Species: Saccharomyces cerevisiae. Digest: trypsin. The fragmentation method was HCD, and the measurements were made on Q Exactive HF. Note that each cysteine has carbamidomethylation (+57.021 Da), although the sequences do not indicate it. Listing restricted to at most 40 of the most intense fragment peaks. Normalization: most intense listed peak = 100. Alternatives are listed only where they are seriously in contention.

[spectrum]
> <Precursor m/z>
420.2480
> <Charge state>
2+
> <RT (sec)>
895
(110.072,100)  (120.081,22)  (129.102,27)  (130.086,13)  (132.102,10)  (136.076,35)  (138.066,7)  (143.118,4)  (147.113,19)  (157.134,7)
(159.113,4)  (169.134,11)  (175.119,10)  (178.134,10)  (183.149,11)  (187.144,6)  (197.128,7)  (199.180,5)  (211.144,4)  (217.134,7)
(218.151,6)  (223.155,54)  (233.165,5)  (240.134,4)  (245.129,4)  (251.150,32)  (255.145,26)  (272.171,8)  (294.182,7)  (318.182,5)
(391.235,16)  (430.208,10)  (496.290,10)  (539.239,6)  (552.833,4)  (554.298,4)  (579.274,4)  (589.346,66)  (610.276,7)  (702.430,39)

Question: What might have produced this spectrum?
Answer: HLGFLPR
Match confidence: 90%

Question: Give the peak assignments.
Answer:
110.072	imm. H
589.346	y5
223.155	a2
702.430	y6
251.150	b2
255.145	y2-NH3
120.081	imm. F
183.149	internal LP-CO
175.119	y1
272.171	y2
318.182	internal LGF
211.144	internal LP